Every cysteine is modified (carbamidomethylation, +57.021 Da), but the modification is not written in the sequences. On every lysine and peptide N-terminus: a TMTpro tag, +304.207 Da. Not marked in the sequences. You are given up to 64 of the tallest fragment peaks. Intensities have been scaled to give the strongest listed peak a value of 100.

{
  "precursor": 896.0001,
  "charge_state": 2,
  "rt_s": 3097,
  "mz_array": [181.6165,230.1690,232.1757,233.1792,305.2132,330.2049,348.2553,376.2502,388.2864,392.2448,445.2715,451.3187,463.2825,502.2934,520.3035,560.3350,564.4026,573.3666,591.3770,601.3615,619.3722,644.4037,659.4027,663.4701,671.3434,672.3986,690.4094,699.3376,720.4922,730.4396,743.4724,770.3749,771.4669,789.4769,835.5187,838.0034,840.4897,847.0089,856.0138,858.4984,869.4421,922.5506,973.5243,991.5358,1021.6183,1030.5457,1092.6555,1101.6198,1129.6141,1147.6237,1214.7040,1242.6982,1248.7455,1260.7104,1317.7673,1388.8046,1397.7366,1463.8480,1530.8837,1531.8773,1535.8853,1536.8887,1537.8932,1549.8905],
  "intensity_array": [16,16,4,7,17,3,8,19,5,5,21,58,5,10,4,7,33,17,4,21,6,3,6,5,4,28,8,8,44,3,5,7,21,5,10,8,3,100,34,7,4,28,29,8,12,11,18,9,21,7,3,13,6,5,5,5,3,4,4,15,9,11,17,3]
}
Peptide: AS(+79.97)GVAVSDGVIK
Match probability: 99%
Chemical formula: C63[13C]14H134N15[15N]4O26P | Calculated mass: 1789.9836 Da | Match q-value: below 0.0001 | From protein: Cofilin-1 (CFL1, P23528) | Order not shown by the fragments: G3-V4
Fragment ions: {"y1": 451.32, "y2": 564.40, "y3": 663.47, "y4": 720.49, "y5": 835.52, "y6": 922.55, "y7": 1021.62, "y8": 1092.66, "y10": 1248.75, "b1": 376.25, "b4": 699.34, "b5": 770.37, "b6": 869.44, "y11-H3PO4": 1317.77, "y11-H2O": 1397.74, "b2-H3PO4": 445.27, "b3-H3PO4": 502.29, "b4-H3PO4": 601.36, "b5-H3PO4": 672.40, "b6-H3PO4": 771.47, "b7-H3PO4": 858.50, "b8-H3PO4": 973.52, "b9-H3PO4": 1030.55, "b10-H3PO4": 1129.61, "b11-H3PO4": 1242.70, "a1": 348.26, "a4": 671.34, "p-H3PO4++": 847.01, "tag ion": 305.21}

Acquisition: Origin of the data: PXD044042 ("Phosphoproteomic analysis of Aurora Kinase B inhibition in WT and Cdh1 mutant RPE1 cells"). Source organism: Homo sapiens. Sample details: strain: RPE1; material: cells; tmt mix: wild type and Cdh1 mutant, barasertib and untreated. Digestion enzyme: trypsin. Which instrument and fragmentation? Orbitrap Eclipse and HCD.